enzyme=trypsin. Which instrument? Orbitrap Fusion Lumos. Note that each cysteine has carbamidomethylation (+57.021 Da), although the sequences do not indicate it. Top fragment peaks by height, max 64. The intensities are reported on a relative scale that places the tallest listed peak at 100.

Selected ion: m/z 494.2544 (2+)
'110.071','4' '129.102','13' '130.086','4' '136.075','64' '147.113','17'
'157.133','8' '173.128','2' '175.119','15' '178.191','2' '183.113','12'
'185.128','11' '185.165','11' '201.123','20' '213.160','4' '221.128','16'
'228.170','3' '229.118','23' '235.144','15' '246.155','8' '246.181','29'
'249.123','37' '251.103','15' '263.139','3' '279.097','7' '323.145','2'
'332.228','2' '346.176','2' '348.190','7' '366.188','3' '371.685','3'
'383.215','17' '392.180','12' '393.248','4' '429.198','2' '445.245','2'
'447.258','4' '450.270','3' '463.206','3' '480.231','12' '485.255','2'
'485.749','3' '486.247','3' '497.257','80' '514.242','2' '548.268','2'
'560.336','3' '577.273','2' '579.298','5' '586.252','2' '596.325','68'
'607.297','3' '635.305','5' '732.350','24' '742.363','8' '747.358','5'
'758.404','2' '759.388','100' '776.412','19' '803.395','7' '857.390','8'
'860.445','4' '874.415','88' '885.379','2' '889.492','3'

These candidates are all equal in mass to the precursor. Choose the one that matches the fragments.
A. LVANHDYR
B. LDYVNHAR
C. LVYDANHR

Option B.

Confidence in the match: 0.99
Peak annotations: y1 175.119; y2 246.155; y3 383.215; y4 497.257; y5 596.325; y6 759.388; y7 874.415; b2 229.118; b3 392.180; y3-NH3 366.188; y4-NH3 480.231; y5-NH3 579.298; y7-NH3 857.390; y7-NH3 2+ 429.198; a2 201.123; int YV-CO 235.144; int DY-CO 251.103; int YV 263.139; int DY 279.097; int NHA 323.145; int YVNH 514.242; imm H 110.071; imm Y 136.075